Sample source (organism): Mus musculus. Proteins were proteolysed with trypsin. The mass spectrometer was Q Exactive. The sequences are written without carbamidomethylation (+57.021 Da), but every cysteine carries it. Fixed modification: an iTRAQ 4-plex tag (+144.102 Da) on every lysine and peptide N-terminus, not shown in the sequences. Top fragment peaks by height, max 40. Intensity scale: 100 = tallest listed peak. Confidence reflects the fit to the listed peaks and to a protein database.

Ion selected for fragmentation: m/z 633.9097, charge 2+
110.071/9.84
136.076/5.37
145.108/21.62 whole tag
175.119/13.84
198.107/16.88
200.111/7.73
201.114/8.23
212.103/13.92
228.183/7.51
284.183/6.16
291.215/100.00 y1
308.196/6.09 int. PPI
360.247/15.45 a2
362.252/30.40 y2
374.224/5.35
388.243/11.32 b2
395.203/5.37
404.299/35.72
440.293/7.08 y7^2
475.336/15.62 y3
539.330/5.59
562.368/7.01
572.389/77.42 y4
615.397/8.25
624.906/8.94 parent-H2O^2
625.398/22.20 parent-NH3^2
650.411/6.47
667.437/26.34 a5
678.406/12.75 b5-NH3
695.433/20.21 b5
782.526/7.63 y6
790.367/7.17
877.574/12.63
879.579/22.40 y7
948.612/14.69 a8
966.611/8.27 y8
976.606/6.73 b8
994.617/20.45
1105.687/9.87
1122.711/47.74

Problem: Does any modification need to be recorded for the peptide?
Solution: Negative.

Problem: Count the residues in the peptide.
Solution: 9 residues.

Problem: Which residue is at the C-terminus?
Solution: That is lysine (K).

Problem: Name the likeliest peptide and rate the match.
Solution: RSPPIPLAK (confidence 0.99)

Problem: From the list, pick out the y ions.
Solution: y1, y2, y3, y4, y6, y7 and y8.

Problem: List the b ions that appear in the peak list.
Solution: b2, b5 and b8.